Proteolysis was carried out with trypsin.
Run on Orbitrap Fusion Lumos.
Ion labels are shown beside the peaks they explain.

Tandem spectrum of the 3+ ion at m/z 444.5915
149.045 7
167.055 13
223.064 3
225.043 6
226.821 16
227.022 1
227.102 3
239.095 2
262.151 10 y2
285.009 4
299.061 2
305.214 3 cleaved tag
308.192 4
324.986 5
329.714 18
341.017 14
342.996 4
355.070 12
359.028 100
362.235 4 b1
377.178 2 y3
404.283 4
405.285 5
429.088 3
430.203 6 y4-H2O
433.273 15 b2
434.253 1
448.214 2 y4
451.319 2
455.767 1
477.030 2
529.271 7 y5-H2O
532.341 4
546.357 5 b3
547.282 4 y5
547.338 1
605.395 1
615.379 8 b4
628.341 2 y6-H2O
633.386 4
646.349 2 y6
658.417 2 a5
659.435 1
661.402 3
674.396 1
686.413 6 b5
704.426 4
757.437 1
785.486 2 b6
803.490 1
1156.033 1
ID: (tmtpro)-GALS(-h2o)AVVADSR - less likely, 30%; else (tmtpro)-GALSAVVAD(-h2o)SR - less likely, 25%
Too few site-determining ions to place the modification firmly.
Neutral mass: 1330.753 Da